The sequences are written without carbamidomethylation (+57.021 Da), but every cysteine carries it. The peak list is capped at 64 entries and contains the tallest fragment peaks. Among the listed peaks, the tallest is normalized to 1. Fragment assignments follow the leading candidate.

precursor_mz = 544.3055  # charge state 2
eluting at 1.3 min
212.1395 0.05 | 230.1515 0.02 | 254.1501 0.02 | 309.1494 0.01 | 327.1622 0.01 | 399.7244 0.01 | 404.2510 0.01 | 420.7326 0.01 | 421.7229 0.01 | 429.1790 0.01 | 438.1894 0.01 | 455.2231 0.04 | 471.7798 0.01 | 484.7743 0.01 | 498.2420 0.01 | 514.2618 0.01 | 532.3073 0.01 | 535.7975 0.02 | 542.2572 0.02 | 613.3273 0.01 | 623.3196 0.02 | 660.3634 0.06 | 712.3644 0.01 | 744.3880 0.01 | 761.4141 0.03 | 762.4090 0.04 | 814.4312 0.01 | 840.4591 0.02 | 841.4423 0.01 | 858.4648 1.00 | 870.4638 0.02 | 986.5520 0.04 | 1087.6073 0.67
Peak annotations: y4 (404.2510) | y5 (532.3073) | y6 (660.3634) | y7 (761.4141) | y8 (858.4648) | y9 (986.5520) | b2 (230.1515) | b8 (870.4638) | y7-NH3 (744.3880) | y8-H2O (840.4591) | y8-NH3 (841.4423) | y8-H2O²⁺ (420.7326) | y9-H2O²⁺ (484.7743) | b2-H2O (212.1395) | parent-NH3²⁺ (535.7975) | parent (1087.6073) | internal PTQQ (455.2231) | internal PTQQS (542.2572)
Match: TKPTQQSVAK
Confidence: confident, 99%
Competing matches: none
Mods: none
Calculated monoisotopic mass: 1086.6033 Da
Precursor error: -6.3 ppm
Matched intensity: 91%
Backbone bonds with an ion: 7 of 9
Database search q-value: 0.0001
Species: Akkermansia muciniphila

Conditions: The sample comes from Akkermansia muciniphila ATCC BAA-835. Sample details: strain: ATCC BAA-835; treatment: monoculture; medium: BHI base medium; material: cell pellet; time: 24 h. Digestion protease: trypsin. Instrument for these spectra: timsTOF Pro.